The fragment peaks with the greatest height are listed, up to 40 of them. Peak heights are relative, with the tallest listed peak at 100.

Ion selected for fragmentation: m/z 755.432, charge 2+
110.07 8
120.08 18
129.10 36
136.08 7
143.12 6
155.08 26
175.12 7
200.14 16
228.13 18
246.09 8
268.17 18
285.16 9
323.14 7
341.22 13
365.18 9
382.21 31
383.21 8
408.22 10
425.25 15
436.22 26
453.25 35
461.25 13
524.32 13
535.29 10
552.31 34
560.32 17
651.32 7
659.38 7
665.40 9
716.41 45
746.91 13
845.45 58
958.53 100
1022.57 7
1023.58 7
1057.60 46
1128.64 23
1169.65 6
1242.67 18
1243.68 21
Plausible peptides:
1) PGLNAVIEGVVGAASR, 90%
Modifications: none; Calculated mass: 1508.8311 Da; Cleavages seen: 11 of 15; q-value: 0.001; Protein match: ATP-dependent 6-phosphofructokinase (pfkA, B2UL30); Stretches of unproven order: P1-G2, G12-S15
Explained peaks:
175.12  y(1)
461.25  y(5)
560.32  y(6)
659.38  y(7)
716.41  y(8)
845.45  y(9)
958.53  y(10)
1057.60  y(11)
1128.64  y(12)
1242.67  y(13)
155.08  b(2)
268.17  b(3)
382.21  b(4)
453.25  b(5)
552.31  b(6)
665.40  b(7)
365.18  b(4)-NH3
436.22  b(5)-NH3
535.29  b(6)-NH3
425.25  a(5)
524.32  a(6)
746.91  parent-NH3²⁺
200.14  int. LN-CO
228.13  int. LN
285.16  int. GLN
1243.68  y(13)+i

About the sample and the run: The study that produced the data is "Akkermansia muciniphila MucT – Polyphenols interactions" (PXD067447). The sample was taken from Akkermansia muciniphila ATCC BAA-835. Sample conditions: strain: MucT (ATCC BAA-835); material: cells; medium: basal medium; treatment: vehicle control; time: 12 h. Digest: trypsin. Data were collected with HCD fragmentation on Orbitrap Exploris 480.